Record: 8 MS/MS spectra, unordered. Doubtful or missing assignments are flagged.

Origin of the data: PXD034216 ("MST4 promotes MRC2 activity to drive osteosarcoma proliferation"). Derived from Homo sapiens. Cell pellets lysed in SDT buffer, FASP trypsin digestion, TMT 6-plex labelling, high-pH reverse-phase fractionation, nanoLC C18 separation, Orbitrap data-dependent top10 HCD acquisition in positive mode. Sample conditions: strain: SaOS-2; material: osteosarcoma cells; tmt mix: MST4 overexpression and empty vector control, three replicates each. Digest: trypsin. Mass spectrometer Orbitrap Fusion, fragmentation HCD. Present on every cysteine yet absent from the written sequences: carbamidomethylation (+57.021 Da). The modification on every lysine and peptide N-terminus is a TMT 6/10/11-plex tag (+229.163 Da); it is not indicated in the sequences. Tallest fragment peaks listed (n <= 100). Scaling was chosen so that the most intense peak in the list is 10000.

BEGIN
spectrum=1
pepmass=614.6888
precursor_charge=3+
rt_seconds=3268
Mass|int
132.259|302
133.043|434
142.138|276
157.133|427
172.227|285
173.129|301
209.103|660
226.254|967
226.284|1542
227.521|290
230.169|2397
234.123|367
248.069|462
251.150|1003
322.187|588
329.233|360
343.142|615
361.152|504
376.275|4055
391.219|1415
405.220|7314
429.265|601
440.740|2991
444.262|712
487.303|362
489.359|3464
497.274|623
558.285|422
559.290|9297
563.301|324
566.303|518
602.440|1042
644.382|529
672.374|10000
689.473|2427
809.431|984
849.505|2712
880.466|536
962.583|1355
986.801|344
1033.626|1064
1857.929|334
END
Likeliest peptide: VDDIHAICSLLK (confident, 99%)
Precursor mass error: -2.2 ppm | Observed mass: 1841.045 Da
Peak identities: 133.043 imm C(cam), 209.103 int(HA), 230.169 intact tag, 248.069 int(CS), 251.150 int(IH), 322.187 int(IHA), 329.233 b1, 343.142 int(ICS-H2O), 361.152 int(ICS), 376.275 y1, 405.220 b5^2, 440.740 b6^2, 444.262 b2, 489.359 y2, 497.274 b7^2, 559.290 b3, 602.440 y3, 644.382 a4, 672.374 b4, 689.473 y4, 809.431 b5, 849.505 y5, 880.466 b6, 962.583 y6, 1033.626 y7

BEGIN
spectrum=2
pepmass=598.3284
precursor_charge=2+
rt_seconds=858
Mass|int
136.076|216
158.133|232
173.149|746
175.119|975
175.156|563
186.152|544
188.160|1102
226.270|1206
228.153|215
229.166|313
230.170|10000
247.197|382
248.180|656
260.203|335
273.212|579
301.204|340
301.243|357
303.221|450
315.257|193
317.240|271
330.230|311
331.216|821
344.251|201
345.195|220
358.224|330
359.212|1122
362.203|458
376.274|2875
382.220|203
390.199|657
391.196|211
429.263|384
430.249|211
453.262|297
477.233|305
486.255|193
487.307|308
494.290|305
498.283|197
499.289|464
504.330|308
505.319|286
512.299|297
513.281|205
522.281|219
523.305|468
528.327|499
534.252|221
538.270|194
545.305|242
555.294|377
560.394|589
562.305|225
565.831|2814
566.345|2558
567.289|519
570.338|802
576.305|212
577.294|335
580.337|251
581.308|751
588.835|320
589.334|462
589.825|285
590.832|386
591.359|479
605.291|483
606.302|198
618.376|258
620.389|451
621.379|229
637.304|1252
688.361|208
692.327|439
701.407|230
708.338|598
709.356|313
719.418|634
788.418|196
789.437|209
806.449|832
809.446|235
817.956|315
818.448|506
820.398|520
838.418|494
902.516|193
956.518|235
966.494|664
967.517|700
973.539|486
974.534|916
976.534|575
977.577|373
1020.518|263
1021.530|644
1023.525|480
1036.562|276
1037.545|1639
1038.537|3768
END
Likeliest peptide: CSGASQK (likely, 75%) or CSAGSQK (unlikely, 15%)
More than one peptide fits the precursor and some of the fragments.
Observed mass: 1194.642 Da
Peak identities for the leading candidate: 230.170 intact tag, 362.203 a1, 376.274 y1, 390.199 b1, 477.233 b2, 487.307 y2-NH3, 504.330 y2, 534.252 b3, 577.294 a4, 589.334 parent-H2O^2, 589.825 parent-NH3^2, 591.359 y3, 605.291 b4, 692.327 b5, 701.407 y5-H2O, 719.418 y5, 789.437 y6-NH3, 806.449 y6, 820.398 b6

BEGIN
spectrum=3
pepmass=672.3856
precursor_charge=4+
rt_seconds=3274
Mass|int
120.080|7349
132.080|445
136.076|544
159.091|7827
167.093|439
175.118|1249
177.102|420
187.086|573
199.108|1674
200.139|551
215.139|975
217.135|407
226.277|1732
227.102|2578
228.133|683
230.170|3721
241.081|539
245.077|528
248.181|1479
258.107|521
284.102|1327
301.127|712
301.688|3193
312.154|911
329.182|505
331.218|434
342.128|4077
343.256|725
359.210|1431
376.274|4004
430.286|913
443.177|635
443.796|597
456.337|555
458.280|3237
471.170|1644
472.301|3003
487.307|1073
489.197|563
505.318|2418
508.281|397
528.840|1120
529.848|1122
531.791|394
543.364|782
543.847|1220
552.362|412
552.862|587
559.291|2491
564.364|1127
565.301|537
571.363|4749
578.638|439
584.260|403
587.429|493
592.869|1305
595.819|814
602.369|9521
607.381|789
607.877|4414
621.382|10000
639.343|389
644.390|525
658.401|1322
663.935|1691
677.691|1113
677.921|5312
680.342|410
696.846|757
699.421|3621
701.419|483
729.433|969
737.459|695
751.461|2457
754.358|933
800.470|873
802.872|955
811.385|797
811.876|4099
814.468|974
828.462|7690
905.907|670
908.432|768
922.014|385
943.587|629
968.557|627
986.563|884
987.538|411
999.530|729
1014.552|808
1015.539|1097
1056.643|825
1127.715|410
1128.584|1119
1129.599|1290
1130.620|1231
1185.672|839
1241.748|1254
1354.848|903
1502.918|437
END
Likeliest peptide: KLQDLAGGIFPEDEIPEK (confident, 99%)
Precursor mass error: -2.4 ppm | Observed mass: 2685.513 Da
Peak identities: 120.080 imm F, 228.133 int(GGI), 230.170 intact tag, 301.688 y3^2, 342.128 int(PED), 376.274 y1, 471.170 int(PEDE), 472.301 b4^2, 487.307 y2-H2O, 489.197 int(FPED), 505.318 y2, 528.840 b5^2, 564.364 b6^2, 587.429 b1, 592.869 b7^2, 602.369 y3, 621.382 b8^2, 677.921 b9^2, 751.461 b10^2, 922.014 b13^2, 943.587 b4, 986.563 b14^2, 1127.715 b6, 1241.748 b8, 1354.848 b9

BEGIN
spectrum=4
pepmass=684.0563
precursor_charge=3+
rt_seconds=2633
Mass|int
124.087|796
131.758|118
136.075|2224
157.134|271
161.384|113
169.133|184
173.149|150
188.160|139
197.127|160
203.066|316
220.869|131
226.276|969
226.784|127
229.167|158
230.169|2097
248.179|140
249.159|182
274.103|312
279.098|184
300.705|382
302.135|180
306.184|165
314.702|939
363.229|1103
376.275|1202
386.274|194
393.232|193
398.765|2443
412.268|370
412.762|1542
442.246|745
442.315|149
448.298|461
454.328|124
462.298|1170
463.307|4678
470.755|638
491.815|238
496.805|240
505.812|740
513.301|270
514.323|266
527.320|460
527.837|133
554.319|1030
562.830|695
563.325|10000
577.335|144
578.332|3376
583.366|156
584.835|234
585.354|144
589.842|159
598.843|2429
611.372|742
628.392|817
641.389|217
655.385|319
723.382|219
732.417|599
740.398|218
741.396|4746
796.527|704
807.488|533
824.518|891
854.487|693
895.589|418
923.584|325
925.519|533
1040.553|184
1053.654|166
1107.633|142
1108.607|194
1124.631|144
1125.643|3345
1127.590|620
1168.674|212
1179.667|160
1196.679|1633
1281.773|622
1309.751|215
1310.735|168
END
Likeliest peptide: RLEPVVSDAIYDSK (confident, 99%)
Precursor mass error: -2.0 ppm | Observed mass: 2049.147 Da
Peak identities: 136.075 imm Y, 169.133 int(PV-CO), 197.127 int(PV), 203.066 int(SD), 230.169 intact tag, 274.103 int(SDA), 279.098 int(YD), 302.135 int(VSD), 314.702 b3^2, 363.229 b4^2, 376.275 y1, 386.274 b1, 412.762 b5^2, 462.298 b6^2, 463.307 y2, 496.805 b7-H2O^2, 505.812 b7^2, 554.319 b8-H2O^2, 563.325 b8^2, 578.332 y3, 589.842 b9-H2O^2, 598.843 b9^2, 611.372 b3-NH3, 628.392 b3, 655.385 b10^2, 723.382 y4-H2O, 741.396 y4, 796.527 a5, 807.488 b5-NH3, 824.518 b5, 854.487 y5, 895.589 a6, 923.584 b6, 925.519 y6, 1040.553 y7, 1107.633 b8-H2O, 1108.607 b8-NH3, 1125.643 b8, 1179.667 b9-NH3, 1196.679 b9, 1281.773 a10, 1309.751 b10

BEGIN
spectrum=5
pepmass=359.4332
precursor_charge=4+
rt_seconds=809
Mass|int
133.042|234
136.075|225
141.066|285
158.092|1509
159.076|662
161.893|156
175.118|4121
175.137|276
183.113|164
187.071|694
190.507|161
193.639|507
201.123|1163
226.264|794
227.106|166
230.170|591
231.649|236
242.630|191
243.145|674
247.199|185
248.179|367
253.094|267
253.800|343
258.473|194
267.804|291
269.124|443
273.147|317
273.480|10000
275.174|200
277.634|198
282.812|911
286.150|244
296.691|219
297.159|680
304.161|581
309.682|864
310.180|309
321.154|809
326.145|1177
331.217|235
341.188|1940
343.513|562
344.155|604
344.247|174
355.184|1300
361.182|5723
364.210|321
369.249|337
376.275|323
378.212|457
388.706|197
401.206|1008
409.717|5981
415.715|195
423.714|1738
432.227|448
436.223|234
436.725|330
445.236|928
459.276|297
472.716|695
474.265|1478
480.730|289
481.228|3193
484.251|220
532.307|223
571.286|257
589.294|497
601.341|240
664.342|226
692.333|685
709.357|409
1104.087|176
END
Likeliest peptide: RYCHDLGER (confident, 99%)
Precursor mass error: +0.0 ppm | Observed mass: 1433.704 Da
Peak identities: 133.042 imm C(cam), 136.075 imm Y, 158.092 y1-NH3, 159.076 int(GE-CO), 175.118 y1, 187.071 int(GE), 193.639 b1^2, 230.170 intact tag, 253.094 int(HD), 275.174 b2^2, 282.812 b4^3, 286.150 y2-H2O, 304.161 y2, 321.154 b5^3, 344.155 y3-NH3, 355.184 b3^2, 361.182 y3, 423.714 b4^2, 472.716 b5-NH3^2, 474.265 y4, 481.228 b5^2, 532.307 b2-NH3, 571.286 y5-H2O, 589.294 y5, 692.333 b3-NH3, 709.357 b3

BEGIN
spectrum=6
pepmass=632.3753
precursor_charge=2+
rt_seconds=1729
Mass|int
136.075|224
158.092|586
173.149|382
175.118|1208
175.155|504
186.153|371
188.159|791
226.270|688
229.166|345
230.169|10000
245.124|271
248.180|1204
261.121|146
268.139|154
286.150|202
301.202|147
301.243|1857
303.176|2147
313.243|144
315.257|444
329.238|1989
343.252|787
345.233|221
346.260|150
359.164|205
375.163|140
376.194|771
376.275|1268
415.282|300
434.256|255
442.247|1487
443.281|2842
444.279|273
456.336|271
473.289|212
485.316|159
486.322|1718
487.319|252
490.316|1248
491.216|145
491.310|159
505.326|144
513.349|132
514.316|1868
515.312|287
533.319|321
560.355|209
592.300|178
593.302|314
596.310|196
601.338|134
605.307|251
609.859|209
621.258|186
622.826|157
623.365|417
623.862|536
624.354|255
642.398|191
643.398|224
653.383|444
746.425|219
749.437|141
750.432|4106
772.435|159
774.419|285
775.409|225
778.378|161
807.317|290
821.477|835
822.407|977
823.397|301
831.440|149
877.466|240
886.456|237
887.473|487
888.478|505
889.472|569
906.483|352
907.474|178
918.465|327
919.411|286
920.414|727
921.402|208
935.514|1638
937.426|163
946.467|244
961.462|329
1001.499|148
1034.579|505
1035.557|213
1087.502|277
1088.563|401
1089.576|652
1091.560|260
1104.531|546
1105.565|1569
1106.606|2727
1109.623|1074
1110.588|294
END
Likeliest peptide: VNAPYNK (confident, 99%)
Precursor mass error: -2.2 ppm | Observed mass: 1262.736 Da
Peak identities: 136.075 imm Y, 230.169 intact tag, 301.243 a1, 329.238 b1, 375.163 int(PYN), 376.275 y1, 415.282 a2, 443.281 b2, 473.289 y2-NH3, 486.322 a3, 490.316 y2, 514.316 b3, 623.365 parent-H2O^2, 623.862 parent-NH3^2, 653.383 y3, 750.432 y4, 821.477 y5, 888.478 b6, 935.514 y6

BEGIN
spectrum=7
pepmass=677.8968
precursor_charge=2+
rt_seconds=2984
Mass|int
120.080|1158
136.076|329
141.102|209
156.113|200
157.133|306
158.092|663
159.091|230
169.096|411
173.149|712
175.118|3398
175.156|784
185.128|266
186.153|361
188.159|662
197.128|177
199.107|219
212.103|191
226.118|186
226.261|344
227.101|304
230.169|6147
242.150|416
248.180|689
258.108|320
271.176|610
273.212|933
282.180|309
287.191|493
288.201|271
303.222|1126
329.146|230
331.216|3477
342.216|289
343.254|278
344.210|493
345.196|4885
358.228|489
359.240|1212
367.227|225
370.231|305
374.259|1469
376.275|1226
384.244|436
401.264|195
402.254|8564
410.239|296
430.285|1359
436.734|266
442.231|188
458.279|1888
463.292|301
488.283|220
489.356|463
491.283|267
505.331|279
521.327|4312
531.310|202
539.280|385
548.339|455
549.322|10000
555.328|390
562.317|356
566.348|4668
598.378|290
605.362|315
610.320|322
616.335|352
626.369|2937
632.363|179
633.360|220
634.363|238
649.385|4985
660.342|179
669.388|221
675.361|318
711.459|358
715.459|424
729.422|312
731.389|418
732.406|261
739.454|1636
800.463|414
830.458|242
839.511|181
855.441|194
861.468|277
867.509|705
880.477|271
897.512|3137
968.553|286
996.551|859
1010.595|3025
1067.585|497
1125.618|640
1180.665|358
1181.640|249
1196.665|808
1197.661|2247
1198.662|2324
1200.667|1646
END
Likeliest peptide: DLPALQEALR (confident, 99%)
Precursor mass error: -2.1 ppm | Observed mass: 1353.779 Da
Peak identities: 158.092 y1-NH3, 175.118 y1, 230.169 intact tag, 271.176 y2-NH3, 282.180 int(LPA), 288.201 y2, 329.146 int(QEA), 342.216 y3-NH3, 345.196 b1, 359.240 y3, 410.239 int(PALQ), 430.285 a2, 442.231 int(ALQE), 458.279 b2, 488.283 y4, 539.280 int(PALQE), 555.328 b3, 598.378 a4, 610.320 int(PALQEA), 616.335 y5, 626.369 b4, 669.388 parent-NH3^2, 711.459 a5, 729.422 y6, 739.454 b5, 800.463 y7, 839.511 a6, 867.509 b6, 880.477 y8-NH3, 897.512 y8, 968.553 a7, 996.551 b7, 1010.595 y9, 1067.585 b8, 1180.665 b9

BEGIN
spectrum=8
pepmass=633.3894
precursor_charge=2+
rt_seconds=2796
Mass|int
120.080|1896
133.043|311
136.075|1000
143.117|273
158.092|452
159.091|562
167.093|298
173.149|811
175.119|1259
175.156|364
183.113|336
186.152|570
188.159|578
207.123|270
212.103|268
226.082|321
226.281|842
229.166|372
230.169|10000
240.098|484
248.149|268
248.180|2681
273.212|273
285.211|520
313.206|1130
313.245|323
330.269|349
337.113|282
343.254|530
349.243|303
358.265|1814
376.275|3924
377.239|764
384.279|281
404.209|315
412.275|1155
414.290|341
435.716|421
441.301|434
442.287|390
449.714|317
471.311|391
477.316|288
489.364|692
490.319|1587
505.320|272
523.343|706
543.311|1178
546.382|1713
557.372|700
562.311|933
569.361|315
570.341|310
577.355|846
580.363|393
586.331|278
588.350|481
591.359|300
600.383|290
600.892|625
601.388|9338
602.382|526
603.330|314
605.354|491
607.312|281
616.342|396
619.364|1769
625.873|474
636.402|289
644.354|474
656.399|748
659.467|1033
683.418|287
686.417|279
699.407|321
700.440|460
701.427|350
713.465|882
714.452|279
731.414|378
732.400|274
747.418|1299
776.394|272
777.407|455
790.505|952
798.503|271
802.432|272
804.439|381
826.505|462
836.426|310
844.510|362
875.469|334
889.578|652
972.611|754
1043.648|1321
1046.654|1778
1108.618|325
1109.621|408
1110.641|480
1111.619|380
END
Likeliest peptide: M(+15.99)VMLGLK (probable, 90%)
Precursor mass error: -0.8 ppm | Observed mass: 1264.764 Da
Peak identities: 230.169 intact tag, 358.265 y1-H2O, 376.275 y1, 412.275 b2-CH4SO, 489.364 y2, 546.382 y3, 601.388 parent-CH4SO^2, 607.312 b3, 656.399 b4-CH4SO, 659.467 y4, 777.407 b5, 790.505 y5, 826.505 b6-CH4SO, 889.578 y6